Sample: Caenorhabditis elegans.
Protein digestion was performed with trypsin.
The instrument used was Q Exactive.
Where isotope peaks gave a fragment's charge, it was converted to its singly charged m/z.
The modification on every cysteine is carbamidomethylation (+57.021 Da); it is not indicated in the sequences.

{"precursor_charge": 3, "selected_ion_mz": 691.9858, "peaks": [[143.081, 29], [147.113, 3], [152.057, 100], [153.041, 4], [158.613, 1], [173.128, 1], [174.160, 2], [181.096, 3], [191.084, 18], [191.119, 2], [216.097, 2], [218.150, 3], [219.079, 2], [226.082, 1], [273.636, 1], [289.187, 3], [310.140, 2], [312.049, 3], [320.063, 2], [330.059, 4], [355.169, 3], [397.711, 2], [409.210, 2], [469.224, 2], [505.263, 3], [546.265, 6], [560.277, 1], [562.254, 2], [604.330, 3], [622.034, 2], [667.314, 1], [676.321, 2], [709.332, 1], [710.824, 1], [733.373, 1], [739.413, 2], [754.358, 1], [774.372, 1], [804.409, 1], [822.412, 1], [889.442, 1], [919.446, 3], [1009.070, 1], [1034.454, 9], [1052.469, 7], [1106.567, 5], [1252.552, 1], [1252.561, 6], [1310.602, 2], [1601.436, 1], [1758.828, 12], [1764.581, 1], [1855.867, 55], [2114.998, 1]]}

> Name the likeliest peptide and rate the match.
SMPPDVHYLDDAEVSEAAK (prob. 0.99)

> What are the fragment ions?
y1 (147.113), a2 (191.084), y2 (218.150), b2 (219.079), y3 (289.187), PPD internal (310.140), PPDV internal (409.210), y5 (505.263), PPDVH internal (546.265), y6 (604.330), PPDVHY internal (709.332), y7 (733.373), y8 (804.409), y9 (919.446), y10 (1034.454), y12 (1310.602), y16 (1758.828), y17 (1855.867)

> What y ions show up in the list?
y1, y2, y3, y5, y6, y7, y8, y9, y10, y12, y16 and y17.

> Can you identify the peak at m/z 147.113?
The ion observed at m/z 147.113 is y1. It represents the last residue (K), charge 1+.

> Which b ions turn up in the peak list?
b2.

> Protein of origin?
Clustered mitochondria protein homolog (clu-1, P34466), residues 571 to 589.